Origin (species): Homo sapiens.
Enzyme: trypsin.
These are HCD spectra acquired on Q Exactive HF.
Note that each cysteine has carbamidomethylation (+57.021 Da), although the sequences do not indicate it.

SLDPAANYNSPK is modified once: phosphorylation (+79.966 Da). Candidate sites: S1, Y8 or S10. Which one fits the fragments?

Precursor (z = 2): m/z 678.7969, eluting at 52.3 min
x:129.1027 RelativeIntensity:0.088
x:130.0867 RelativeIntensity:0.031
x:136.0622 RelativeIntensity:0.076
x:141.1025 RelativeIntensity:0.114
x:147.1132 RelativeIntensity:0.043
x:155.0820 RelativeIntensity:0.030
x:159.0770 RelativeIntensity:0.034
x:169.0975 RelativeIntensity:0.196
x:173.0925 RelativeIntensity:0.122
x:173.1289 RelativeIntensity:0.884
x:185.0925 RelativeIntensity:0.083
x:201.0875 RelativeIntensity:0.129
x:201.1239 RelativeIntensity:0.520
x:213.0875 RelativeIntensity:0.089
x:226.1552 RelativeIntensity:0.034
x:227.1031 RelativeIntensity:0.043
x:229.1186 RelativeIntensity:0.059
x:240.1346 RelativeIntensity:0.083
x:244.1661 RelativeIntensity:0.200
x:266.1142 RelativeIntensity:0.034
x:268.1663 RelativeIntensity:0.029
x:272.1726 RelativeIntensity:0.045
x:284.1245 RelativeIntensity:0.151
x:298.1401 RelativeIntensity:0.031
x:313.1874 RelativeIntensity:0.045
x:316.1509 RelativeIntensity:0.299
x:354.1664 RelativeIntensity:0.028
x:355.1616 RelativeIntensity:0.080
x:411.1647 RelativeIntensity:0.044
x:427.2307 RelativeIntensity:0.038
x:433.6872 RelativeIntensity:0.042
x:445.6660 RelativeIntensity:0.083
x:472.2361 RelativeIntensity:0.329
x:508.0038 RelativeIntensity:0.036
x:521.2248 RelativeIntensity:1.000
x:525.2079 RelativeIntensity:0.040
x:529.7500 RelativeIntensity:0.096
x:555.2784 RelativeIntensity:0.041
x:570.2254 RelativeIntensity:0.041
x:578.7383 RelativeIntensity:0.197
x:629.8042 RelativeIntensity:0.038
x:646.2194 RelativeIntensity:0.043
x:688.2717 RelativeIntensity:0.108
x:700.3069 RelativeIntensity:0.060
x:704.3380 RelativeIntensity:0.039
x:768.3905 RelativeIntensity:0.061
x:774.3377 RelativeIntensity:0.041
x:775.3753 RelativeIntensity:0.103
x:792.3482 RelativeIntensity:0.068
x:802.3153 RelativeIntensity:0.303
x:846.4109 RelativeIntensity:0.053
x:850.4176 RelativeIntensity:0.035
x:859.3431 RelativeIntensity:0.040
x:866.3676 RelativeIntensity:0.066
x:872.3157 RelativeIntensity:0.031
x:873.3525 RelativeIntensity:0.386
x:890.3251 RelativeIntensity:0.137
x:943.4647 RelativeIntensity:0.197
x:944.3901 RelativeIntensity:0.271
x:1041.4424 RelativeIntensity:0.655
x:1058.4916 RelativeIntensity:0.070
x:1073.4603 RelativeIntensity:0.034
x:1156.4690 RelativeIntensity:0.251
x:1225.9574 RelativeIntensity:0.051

Looking at y3 at 411.1647 and y4 at 525.2079, the match is with S10, not with Y8. Compatible with b2 at 201.1239, y9++ at 521.2248 and y9 at 1041.4424: S10. Not compatible: S1. The modification sits at S10, so the peptide is SLDPAANYNS[+79.9663]PK.

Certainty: confident
Peak annotations: 147.1132 -> y1, 244.1661 -> y2, 411.1647 -> y3, 525.2079 -> y4, 688.2717 -> y5, 802.3153 -> y6, 873.3525 -> y7, 944.3901 -> y8, 1041.4424 -> y9, 521.2248 -> y9++, 1156.4690 -> y10, 578.7383 -> y10++, 201.1239 -> b2, 316.1509 -> b3, 555.2784 -> b6, 129.1027 -> y1-H2O, 130.0867 -> y1-NH3, 226.1552 -> y2-H2O, 313.1874 -> y3-H3PO4, 427.2307 -> y4-H3PO4, 704.3380 -> y6-H3PO4, 775.3753 -> y7-H3PO4, 846.4109 -> y8-H3PO4, 943.4647 -> y9-H3PO4, 472.2361 -> y9-H3PO4++, 1058.4916 -> y10-H3PO4, 529.7500 -> y10-H3PO4++, 570.2254 -> y10-NH3++, 298.1401 -> b3-H2O, 173.1289 -> a2, 629.8042 -> precursor-H3PO4++, 141.1025 -> int. PA-CO, 169.0975 -> int. PA, 185.0925 -> int. DP-CO, 213.0875 -> int. DP, 229.1186 -> int. LD, 240.1346 -> int. PAA, 284.1245 -> int. DPA, 355.1616 -> int. DPAA